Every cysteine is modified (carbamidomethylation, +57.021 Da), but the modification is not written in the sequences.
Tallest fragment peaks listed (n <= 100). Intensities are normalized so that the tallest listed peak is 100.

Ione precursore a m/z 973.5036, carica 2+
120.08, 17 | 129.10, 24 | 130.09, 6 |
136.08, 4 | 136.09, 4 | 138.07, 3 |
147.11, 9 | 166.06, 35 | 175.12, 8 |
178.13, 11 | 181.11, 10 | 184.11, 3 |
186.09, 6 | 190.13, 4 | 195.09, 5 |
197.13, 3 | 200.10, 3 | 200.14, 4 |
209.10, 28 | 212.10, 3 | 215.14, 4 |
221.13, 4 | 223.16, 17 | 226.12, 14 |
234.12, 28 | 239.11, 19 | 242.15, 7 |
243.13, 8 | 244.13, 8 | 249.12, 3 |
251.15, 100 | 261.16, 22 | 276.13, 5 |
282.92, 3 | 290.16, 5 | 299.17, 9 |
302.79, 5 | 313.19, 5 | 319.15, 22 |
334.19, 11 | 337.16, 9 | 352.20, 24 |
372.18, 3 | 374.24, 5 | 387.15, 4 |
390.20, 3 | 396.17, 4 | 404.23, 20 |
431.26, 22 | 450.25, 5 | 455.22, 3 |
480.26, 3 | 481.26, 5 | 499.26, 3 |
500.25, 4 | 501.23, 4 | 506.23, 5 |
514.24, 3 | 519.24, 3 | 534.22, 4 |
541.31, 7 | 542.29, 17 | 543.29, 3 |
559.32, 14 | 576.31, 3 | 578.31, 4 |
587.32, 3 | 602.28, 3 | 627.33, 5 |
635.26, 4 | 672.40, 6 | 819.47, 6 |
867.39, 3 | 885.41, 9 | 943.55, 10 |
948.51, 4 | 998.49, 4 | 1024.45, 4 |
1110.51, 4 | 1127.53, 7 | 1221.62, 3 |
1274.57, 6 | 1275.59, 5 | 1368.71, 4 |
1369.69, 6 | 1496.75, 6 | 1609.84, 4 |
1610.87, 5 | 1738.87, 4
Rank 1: IHTFQEEIEFIQGLNK [99%]
Formula: C89H136N22O27
Bonds covered: 13 of 15
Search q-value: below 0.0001
Taxon: Proteus mirabilis
Peaks accounted for: imm. F = 120.08 | y1-H2O = 129.10 | y1-NH3 = 130.09 | y1 = 147.11 | internal-QG = 186.09 | internal-EI-CO = 215.14 | internal-TF-CO = 221.13 | a2 = 223.16 | internal-HT = 239.11 | internal-IQ = 242.15 | internal-EI = 243.13 | y2-NH3 = 244.13 | internal-TF = 249.12 | b2 = 251.15 | y2 = 261.16 | internal-FQ = 276.13 | internal-IQG = 299.17 | b3-H2O = 334.19 | b3 = 352.20 | y3 = 374.24 | internal-QEE = 387.15 | y4 = 431.26 | b4-H2O = 481.26 | b4 = 499.26 | internal-TFQE = 506.23 | internal-HTFQ = 514.24 | internal-EIEF = 519.24 | internal-FQEE = 534.22 | y5-NH3 = 542.29 | y5 = 559.32 | y10-NH3++ = 587.32 | b5 = 627.33 | y6 = 672.40 | y7 = 819.47 | b7-H2O = 867.39 | b7 = 885.41 | y8 = 948.51 | b8 = 998.49 | b9-NH3 = 1110.51 | b9 = 1127.53 | b11-H2O = 1369.69

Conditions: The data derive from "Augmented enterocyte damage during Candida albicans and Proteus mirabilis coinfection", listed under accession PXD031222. The study covers Candida albicans and Proteus mirabilis HI4320. Recorded for this sample: strain: HI4320; medium: KBM cell culture medium; treatment: none (unconditioned medium); time: 5 h. The protease used was trypsin. Mass spectrometer: Q Exactive HF.